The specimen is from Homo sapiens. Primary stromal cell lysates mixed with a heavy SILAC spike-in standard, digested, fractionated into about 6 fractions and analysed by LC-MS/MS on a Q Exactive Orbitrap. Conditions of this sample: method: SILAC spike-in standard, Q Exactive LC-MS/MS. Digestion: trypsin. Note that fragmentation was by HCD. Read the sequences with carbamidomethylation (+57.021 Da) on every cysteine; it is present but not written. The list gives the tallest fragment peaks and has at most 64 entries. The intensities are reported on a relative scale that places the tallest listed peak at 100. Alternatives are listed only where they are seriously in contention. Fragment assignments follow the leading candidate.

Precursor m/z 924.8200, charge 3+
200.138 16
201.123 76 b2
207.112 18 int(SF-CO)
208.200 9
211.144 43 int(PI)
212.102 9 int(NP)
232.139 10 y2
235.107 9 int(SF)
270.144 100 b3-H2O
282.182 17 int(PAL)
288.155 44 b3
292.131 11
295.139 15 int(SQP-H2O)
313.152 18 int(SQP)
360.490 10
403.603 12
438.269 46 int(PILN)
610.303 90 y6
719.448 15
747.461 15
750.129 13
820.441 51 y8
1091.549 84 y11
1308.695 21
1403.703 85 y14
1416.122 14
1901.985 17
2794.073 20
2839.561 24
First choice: SLSFPILNPALSQPSQPSSPLPGSHGR selected as M+1 85%
Mods: none
Elemental formula: C123H195N35O38
Matched intensity: 78%
Source protein: RING finger protein 214 (RNF214, Q8ND24)
Taxon: Homo sapiens
Residues the ladder does not order: S1-L2, F4-Q13, P14-Q16, P17-S19, P20-L21, P22-H25, G26-R27